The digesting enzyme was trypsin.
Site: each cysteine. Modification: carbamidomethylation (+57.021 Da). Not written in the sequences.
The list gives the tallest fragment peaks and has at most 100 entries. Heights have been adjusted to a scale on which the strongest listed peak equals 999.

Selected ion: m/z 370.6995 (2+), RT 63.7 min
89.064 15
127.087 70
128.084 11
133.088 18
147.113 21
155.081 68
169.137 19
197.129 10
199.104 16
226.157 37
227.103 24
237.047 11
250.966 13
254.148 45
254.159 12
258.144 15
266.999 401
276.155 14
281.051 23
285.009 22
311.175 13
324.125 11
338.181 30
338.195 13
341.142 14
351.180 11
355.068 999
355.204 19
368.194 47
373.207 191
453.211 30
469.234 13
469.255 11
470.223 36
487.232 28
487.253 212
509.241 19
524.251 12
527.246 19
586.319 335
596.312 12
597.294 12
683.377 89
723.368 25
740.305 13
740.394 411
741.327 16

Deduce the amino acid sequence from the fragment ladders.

Precursor neutral mass is 739.384 Da (m/z 370.6995, charge state 2+).

y series, C-terminal residue first, counted from water plus a proton (19.018):
y1 147.113: +128.095 = K
y2 276.155: +129.042 = E
y3 373.207: +97.052 = P
y4 487.253: +114.046 = N
y5 586.319: +99.066 = V
y6 683.377: +97.058 = P
The gap from the last y ion to the whole peptide (MH+) is 57.01, which corresponds to G

For the b series, read from the N-terminus and start from a proton (1.007):
b2 155.081: +154.074 = a gap that may be G + P (this step gives no order)
b3 254.148: +99.067 = V
b4 368.194: +114.046 = N
Step from the last b ion to MH+ less water: 354.19 = an unread stretch

Record: peptide GPVNPEK, matched; mass 739.386 Da, calculated.

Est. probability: 0.99
Labelled peaks: [(147.113, "y1"), (276.155, "y2"), (373.207, "y3"), (487.253, "y4"), (586.319, "y5"), (683.377, "y6"), (155.081, "b2"), (254.148, "b3"), (368.194, "b4"), (258.144, "y2-H2O"), (355.204, "y3-H2O"), (469.234, "y4-H2O"), (470.223, "y4-NH3"), (127.087, "a2"), (226.157, "a3"), (740.394, "parent")]